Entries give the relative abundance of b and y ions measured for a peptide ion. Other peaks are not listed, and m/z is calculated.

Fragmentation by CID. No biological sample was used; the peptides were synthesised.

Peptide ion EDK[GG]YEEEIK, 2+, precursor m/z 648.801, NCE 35
245.077	700 = b2
260.197	4099 = y2
389.239	1500 = y3
390.164	200 = b5++
405.698	300 = y6++
487.215	1400 = b3
518.282	4199 = y4
519.207	1400 = b7++
526.767	4199 = y7++
575.749	400 = b8++
584.280	600 = y8++
779.321	2600 = b5
810.388	10000 = y6
908.363	2600 = b6
1037.406	8501 = b7
1052.526	100 = y7
1150.490	3799 = b8
1167.553	100 = y8

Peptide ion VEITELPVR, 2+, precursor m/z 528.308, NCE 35
175.119	200 = y1
229.118	6499 = b2
342.202	2200 = b3
357.711	100 = y6++
371.240	4900 = y3
414.253	2600 = y7++
443.250	1400 = b4
478.774	400 = y8++
484.324	5000 = y4
572.293	2100 = b5
613.367	3301 = y5
685.377	2300 = b6
714.414	7202 = y6
827.499	10000 = y7
881.498	200 = b8
956.541	200 = y8

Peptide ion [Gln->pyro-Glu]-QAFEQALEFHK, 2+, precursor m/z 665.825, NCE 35
284.172	1400 = y2
330.145	1899 = b3
372.706	100 = y6++
431.240	5200 = y3
436.735	800 = y7++
459.187	2900 = b4
501.256	1000 = y8++
560.283	7900 = y4
574.790	3000 = y9++
587.246	3701 = b5
592.772	300 = b10++
610.309	400 = y10++
658.283	8398 = b6
673.367	3401 = y5
744.404	10000 = y6
771.367	2200 = b7
872.462	3601 = y7
900.410	1200 = b8
1001.505	700 = y8
1047.478	100 = b9
1184.537	2400 = b10

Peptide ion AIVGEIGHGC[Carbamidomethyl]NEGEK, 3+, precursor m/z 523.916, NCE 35
185.128	700 = b2
284.197	200 = b3
494.201	100 = y9++
615.264	200 = y11++
643.775	2700 = y12++
693.309	10000 = y13++

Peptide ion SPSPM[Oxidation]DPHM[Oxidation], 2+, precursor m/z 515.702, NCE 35
166.053	100 = y1
185.092	300 = b2
272.124	200 = b3
303.112	200 = y2
380.144	400 = y6++
400.165	10000 = y3
423.660	1200 = y7++
433.179	400 = b8++
472.186	200 = y8++
631.239	8799 = b6
759.280	1000 = y6
846.312	400 = y7
865.351	200 = b8

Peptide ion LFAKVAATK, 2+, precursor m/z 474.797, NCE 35
147.113	700 = y1
248.160	500 = y2
261.160	2900 = b2
309.203	100 = y6++
315.702	100 = b6++
319.198	800 = y3
332.197	700 = b3
344.721	2700 = y7++
390.235	1700 = y4
401.745	300 = b8++
418.255	6499 = y8++
460.292	500 = b4
489.303	2800 = y5
559.360	600 = b5
617.398	2400 = y6
630.397	1100 = b6
688.435	10000 = y7
701.434	800 = b7
802.482	1500 = b8
835.504	600 = y8

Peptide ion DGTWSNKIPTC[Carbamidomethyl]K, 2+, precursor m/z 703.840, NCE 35
274.103	400 = b3
307.143	800 = y2
373.715	200 = y6++
395.180	200 = b7++
408.191	600 = y3
430.737	300 = y7++
451.722	800 = b8++
460.183	600 = b4
474.253	300 = y8++
500.248	300 = b9++
505.244	10000 = y4
547.215	700 = b5
567.292	2000 = y9++
617.816	1899 = y10++
618.328	3101 = y5
630.788	1400 = b11++
646.327	6899 = y11++
661.258	1200 = b6
746.423	600 = y6
789.353	1400 = b7
860.466	1400 = y7
902.437	9102 = b8
947.498	1899 = y8
999.489	200 = b9
1100.537	600 = b10
1133.577	700 = y9
1260.568	900 = b11

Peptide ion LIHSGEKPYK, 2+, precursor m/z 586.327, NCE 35
227.175	319 = b2
310.176	213 = y2
364.234	3298 = b3
404.714	213 = y7++
407.229	2446 = y3
451.266	1170 = b4
473.243	10000 = y8++
508.288	851 = b5
513.274	638 = b9++
529.785	1383 = y9++
535.324	1489 = y4
637.330	1595 = b6
664.366	319 = y5
721.388	1809 = y6
765.425	2340 = b7
808.420	4148 = y7
862.478	213 = b8
945.479	2128 = y8
1025.542	1277 = b9